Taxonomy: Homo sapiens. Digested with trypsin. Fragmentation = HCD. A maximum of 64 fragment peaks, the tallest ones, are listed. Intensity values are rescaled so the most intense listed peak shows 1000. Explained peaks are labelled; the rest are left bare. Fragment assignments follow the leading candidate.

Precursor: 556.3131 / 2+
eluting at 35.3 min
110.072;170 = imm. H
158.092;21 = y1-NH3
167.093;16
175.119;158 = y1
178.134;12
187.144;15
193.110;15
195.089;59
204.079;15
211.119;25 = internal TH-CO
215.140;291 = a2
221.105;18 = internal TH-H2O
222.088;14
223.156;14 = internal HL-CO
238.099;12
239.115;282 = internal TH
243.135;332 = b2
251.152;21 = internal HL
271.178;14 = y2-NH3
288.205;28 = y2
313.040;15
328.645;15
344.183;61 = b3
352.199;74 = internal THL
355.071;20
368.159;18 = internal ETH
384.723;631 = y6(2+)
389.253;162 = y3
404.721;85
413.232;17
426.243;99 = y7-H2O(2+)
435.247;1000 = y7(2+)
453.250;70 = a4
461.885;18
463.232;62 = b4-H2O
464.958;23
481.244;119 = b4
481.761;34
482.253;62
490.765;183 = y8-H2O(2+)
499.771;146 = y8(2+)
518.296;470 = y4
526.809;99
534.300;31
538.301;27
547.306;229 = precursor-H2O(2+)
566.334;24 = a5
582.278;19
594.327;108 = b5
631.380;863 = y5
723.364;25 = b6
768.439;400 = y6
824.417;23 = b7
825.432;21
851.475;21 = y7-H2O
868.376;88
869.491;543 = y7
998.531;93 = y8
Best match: LETHLETIR
Probability correct: 99%
Close rivals: none found
Precursor error: +7.5 ppm | Backbone bonds with an ion: 8 of 8 | Organism: Homo sapiens | Precursor neutral mass: 1110.612 Da | Residues whose order the peaks leave open: none